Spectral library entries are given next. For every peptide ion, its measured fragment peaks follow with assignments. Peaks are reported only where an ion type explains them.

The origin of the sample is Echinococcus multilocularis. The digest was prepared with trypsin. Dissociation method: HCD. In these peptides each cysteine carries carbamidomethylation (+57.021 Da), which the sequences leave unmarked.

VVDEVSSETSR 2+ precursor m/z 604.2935
84.045 5 imm. E-H2O
102.055 4 imm. E
112.087 3 imm. R-NH3
158.092 3 y_1-NH3
169.096 2 internal VS-H2O
171.149 100 a_2
175.119 20 y_1
187.107 4 internal VS
199.072 3 internal SE-H2O
199.144 31 b_2
201.123 3 internal EV-CO
215.102 6 internal VD
217.082 7 internal SE
229.118 3 internal EV
245.077 24 internal DE
245.125 2 y_2-NH3
262.152 4 y_2
298.139 2 internal EVS-H2O
314.171 18 b_3
316.150 2 internal EVS
344.145 22 internal VDE
346.173 3 y_3-NH3
363.198 10 y_3
415.218 6 a_4
443.213 15 b_4
492.239 3 y_4
579.272 14 y_5
648.295 3 y_6-H2O
666.304 72 y_6
765.373 33 y_7
876.400 5 y_8-H2O
894.415 24 y_8
991.428 5 y_9-H2O
1009.442 71 y_9
1108.513 6 y_10
Assignment confidence: confident, 99%

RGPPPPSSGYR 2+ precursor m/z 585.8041
112.087 24 imm. R-NH3
127.087 8 internal GP-CO
136.076 35 imm. Y
155.082 16 internal GP
157.108 33 y_1-H2O
158.092 17 y_1-NH3
175.119 47 y_1
197.103 30 b_2-NH3
214.130 20 b_2
253.147 5 b_5++
311.181 4 b_3
321.154 5 y_2-NH3
378.173 4 y_3-NH3
382.189 5 y_7++
408.233 8 b_4
430.718 10 y_8++
479.242 12 y_9++
505.293 4 b_5
576.799 30 precursor-H2O++
577.292 100 precursor-NH3++
666.316 5 y_6
689.379 4 b_7
763.368 14 y_7
833.431 22 b_9
860.427 21 y_8
957.479 38 y_9
968.490 13 a_10
996.493 11 b_10
1014.496 26 y_10
Assignment confidence: confident, 99%

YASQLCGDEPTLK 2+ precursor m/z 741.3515
129.103 34 y_1-H2O
130.087 13 y_1-NH3
131.082 4 internal AS-CO
133.043 9 imm. C(cam)
136.076 100 imm. Y
147.113 26 y_1
159.077 10 internal AS
181.097 7 internal PT-H2O
198.088 8 internal SQ-H2O
199.108 7 internal PT
207.113 77 a_2
214.156 5 internal QL-CO
216.098 62 internal SQ
235.108 73 b_2
242.150 6 internal QL
260.198 17 y_2
269.125 7 internal ASQ-H2O
274.124 6 internal LC
287.136 10 internal ASQ
294.183 6 internal PTL-H2O
304.128 10 b_3-H2O
311.172 7 internal SQL-H2O
312.194 4 internal PTL
322.139 12 b_3
329.181 11 internal SQL
333.088 8 internal CGD
361.246 5 y_3
400.221 4 internal ASQL
432.188 12 b_4-H2O
440.288 12 y_4-H2O
450.200 6 b_4
458.297 81 y_4
460.213 6 y_8++
563.282 5 b_5
569.331 21 y_5-H2O
571.779 10 y_10-H2O++
587.342 28 y_5
702.362 8 y_6
759.389 53 y_7
901.409 6 y_8-H2O
902.396 10 y_8-NH3
919.419 82 y_8
1032.503 53 y_9
1143.531 8 y_10-NH3
1247.589 16 y_11
1318.636 4 y_12
Assignment confidence: confident, 99%